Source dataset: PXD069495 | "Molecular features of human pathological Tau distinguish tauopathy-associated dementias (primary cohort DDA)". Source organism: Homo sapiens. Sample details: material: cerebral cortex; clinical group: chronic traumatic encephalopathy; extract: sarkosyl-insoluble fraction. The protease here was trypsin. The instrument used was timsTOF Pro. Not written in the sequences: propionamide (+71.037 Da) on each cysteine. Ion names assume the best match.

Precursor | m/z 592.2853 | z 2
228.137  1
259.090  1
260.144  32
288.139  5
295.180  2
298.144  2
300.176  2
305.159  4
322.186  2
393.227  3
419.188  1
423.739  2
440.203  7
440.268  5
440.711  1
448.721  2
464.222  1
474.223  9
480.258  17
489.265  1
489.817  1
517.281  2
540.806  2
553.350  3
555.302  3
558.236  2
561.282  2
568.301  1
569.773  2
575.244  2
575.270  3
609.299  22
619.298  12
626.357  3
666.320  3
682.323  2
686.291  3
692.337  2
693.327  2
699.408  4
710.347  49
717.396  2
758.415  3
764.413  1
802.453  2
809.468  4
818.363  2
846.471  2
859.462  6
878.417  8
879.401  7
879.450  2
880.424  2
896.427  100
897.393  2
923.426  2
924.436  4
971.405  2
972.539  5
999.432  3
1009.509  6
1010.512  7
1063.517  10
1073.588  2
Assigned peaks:
260.144 → a2
288.139 → b2
305.159 → y5++
322.186 → y2
393.227 → y3
440.203 → y7-NH3++
448.721 → y7++
474.223 → b3
480.258 → y4
575.270 → b4
609.299 → y5
686.291 → b5-H2O
692.337 → y6-H2O
693.327 → y6-NH3
710.347 → y6
878.417 → y7-H2O
879.401 → y7-NH3
896.427 → y7
1009.509 → y8
1010.512 → y8 iso1
Sequence: CIWTESAFR
Confidence: 99%
Explained intensity: 71% | Cleavages seen: 7 of 8 | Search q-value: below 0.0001 | Protein match: Large ribosomal subunit protein uL4 (RPL4, P36578) | Protein positions: 250-258 | Protein's organism: Homo sapiens